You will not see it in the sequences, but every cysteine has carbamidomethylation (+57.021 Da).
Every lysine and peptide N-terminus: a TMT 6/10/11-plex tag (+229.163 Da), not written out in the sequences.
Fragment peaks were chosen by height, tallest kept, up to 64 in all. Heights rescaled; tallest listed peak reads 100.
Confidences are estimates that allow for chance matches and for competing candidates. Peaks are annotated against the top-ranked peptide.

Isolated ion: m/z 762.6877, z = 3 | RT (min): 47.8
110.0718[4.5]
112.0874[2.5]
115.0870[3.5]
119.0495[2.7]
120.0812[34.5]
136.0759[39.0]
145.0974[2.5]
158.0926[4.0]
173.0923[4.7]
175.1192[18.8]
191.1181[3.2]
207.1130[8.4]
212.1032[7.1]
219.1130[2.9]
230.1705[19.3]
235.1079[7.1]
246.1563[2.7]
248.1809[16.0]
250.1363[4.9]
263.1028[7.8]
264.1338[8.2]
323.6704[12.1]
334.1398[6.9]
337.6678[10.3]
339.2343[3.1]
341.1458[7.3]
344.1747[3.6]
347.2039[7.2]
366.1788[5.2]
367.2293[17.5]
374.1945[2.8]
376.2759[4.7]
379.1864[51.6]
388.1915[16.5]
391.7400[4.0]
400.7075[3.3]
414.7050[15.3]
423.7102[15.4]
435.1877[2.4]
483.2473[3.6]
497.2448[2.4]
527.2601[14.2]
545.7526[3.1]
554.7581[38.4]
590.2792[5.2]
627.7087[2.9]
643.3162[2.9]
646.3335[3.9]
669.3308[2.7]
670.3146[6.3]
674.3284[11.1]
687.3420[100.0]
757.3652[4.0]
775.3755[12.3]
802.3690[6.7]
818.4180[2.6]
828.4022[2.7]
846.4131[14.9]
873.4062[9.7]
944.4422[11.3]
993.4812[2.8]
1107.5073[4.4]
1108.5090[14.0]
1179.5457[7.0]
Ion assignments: 175.1192 [y1 +R]; 246.1563 [y2 +A]; 347.2039 [y3 +T]; 687.3420 [y6 +PNE]; 344.1747 [y6²⁺]; 802.3690 [y7 +D]; 873.4062 [y8 +A]; 944.4422 [y9 +A]; 1107.5073 [y10 +Y]; 367.2293 [b1 +H]; 527.2601 [b2 +C]; 264.1338 [b2²⁺]; 674.3284 [b3 +F]; 337.6678 [b3²⁺]; 775.3755 [b4 +T]; 388.1915 [b4²⁺]; 846.4131 [b5 +A]; 423.7102 [b5²⁺]; 993.4812 [b6 +F]; 497.2448 [b6²⁺]; 1108.5090 [b7 +D]; 554.7581 [b7²⁺]; 1179.5457 [b8 +A]; 158.0926 [y1-NH3]; 669.3308 [y6-H2O]; 670.3146 [y6-NH3]; 757.3652 [b4-H2O]; 379.1864 [b4-H2O²⁺]; 828.4022 [b5-H2O]; 414.7050 [b5-H2O²⁺]; 545.7526 [b7-H2O²⁺]; 339.2343 [a1]; 646.3335 [a3]; 818.4180 [a5]; 145.0974 [internal-TA-CO]; 173.0923 [internal-TA]; 191.1181 [internal-AF-CO]; 207.1130 [internal-AY-CO]; 212.1032 [internal-PN]; 219.1130 [internal-AF]; 235.1079 [internal-AY]; 263.1028 [internal-FD]; 334.1398 [internal-AFD]; 341.1458 [internal-PNE]; 435.1877 [internal-TAFD]; 110.0718 [imm(H)]; 112.0874 [imm(R-NH3)]; 120.0812 [imm(F)]; 136.0759 [imm(Y)]; 230.1705 [whole tag]
Peptide: HCFTAFDAYAADPNETAR
Confidence in the match: 0.99
Cleavages seen: 15 of 17 | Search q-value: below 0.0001 | From protein: Small ribosomal subunit protein bS20 (rpsT, Q31N19) | Protein's organism: Synechococcus elongatus | Precursor neutral mass: 2285.041 Da

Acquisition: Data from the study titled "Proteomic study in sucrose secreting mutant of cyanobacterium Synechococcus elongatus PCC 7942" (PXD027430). Species sampled: Synechococcus elongatus PCC 7942 = FACHB-805. Proteomic analysis of a Synechococcus elongatus PCC 7942 strain engineered for inducible sucrose secretion, to see how sucrose export changes the proteome. Samples were TMT-labelled and pooled, so the single run holds several conditions mixed together. Sample conditions: strain: PCC 7942. The peptides result from digestion with trypsin. Measured on Q Exactive HF.